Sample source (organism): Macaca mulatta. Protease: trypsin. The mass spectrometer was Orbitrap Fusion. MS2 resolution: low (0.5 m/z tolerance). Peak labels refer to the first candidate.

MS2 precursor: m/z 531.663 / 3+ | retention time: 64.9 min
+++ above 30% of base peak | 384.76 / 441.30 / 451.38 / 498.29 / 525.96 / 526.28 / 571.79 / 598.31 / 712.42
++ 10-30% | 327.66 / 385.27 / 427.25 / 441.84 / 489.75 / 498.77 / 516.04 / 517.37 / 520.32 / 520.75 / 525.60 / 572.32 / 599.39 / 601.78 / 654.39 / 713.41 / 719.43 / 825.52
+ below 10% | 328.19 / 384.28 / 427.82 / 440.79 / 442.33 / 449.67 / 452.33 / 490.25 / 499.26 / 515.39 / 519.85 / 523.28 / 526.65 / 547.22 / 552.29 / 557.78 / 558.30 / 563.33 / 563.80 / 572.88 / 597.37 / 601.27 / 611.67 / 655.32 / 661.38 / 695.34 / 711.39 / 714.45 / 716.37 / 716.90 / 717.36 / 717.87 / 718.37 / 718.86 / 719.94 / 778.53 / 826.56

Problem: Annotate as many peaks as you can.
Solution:
ion	m/z
y1	451.38
y2	598.31
y3	712.42
y4	825.52
b2	517.37
b3	654.39
b3^2	327.66
b4^2	384.76
b5^2	441.30
b6^2	498.29
b7^2	571.79
p-H2O^3	525.96
y1 iso1	452.33
y2 iso1	599.39
b3 iso1	655.32
y3 iso1	713.41
y4 iso1	826.56

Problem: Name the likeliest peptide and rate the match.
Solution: [TMTpro]-LVHNLNFK[TMTpro]
Confidence in the match: 99%